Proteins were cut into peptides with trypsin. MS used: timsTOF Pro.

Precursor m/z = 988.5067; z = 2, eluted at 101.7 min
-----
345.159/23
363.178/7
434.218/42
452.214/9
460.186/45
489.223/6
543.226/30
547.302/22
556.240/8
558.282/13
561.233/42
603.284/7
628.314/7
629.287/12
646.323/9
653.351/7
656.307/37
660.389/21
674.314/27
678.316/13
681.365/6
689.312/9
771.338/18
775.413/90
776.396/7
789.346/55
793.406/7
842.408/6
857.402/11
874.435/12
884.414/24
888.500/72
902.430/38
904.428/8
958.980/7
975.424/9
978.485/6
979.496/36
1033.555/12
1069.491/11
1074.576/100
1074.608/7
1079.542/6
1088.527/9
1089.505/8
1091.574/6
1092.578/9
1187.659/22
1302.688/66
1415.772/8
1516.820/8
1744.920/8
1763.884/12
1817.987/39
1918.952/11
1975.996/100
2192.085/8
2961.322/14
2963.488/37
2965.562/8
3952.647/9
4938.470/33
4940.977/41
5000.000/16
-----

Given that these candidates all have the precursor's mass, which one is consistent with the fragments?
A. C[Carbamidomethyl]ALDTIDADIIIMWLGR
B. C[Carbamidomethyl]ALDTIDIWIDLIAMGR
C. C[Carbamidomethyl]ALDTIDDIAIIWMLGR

Answer B: C[Carbamidomethyl]ALDTIDIWIDLIAMGR. Matched ions (b and y): 13 for A, 18 for B and 12 for C.

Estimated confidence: 0.99
Assignments:
b3 345.159
y3 363.178
y4 434.218
b4 460.186
b5-H2O 543.226
y5 547.302
b5 561.233
a6 646.323
b6-H2O 656.307
y6 660.389
b6 674.314
b7-H2O 771.338
y7 775.413
b7 789.346
a8 874.435
b8-H2O 884.414
y8 888.500
b8 902.430
precursor-H2O++ 979.496
y9 1074.576
y10 1187.659
y11 1302.688
y12 1415.772
y13 1516.820
y15 1744.920
precursor 1975.996